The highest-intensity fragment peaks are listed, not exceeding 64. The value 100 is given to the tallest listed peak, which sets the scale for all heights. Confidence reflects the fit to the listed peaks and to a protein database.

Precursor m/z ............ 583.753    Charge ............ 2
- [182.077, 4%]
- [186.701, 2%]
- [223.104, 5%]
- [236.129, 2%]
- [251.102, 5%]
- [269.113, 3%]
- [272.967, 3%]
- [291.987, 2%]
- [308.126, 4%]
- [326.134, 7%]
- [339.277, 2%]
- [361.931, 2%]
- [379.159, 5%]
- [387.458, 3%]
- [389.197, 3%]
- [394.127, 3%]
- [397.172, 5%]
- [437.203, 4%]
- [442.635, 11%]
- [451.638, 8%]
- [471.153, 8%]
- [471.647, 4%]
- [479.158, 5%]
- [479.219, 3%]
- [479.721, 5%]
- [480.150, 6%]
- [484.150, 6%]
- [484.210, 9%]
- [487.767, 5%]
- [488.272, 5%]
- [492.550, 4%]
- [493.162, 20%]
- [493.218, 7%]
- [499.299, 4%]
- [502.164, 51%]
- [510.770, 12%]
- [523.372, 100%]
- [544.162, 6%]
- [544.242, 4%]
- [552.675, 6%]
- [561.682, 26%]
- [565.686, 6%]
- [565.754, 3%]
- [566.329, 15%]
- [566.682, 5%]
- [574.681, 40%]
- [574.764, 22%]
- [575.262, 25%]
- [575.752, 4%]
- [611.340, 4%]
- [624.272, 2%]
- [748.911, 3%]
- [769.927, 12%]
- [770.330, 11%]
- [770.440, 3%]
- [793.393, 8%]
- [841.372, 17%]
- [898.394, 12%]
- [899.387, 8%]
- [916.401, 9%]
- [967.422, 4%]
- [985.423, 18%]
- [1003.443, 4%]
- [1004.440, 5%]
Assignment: YSDKEFAGSY (0.99)
Chemical formula: C53H71N11O19
Monoisotopic mass: 1165.4928 Da
Intensity explained: 22%
Cleavages seen: 7 of 9
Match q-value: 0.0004
From protein: TBC1 domain family member 9 (TBC1D9, Q6ZT07)
Position in protein: 407-416
Taxon: Homo sapiens
Order not fixed by the main ion series: D3-E5
Fragment annotation: 223.104 a2, 251.102 b2, 269.113 y2, 308.126 y3-H2O, 326.134 y3, 379.159 y4-H2O, 397.172 y4, 484.210 b9-H2O 2+, 493.218 b9 2+, 544.242 y5, 770.330 b6, 841.372 b7, 898.394 b8, 899.387 y8-NH3, 916.401 y8, 967.422 b9-H2O, 985.423 b9, 1003.443 y9

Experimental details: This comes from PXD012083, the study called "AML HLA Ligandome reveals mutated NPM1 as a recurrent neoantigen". The sample was prepared from Homo sapiens. Experimental condition: material: peripheral blood mononuclear cells; clinical group: acute myeloid leukemia; extract: HLA-bound peptides (immunoprecipitation). A protease was not used on the sample before the peptides were measured. Acquired with CID fragmentation.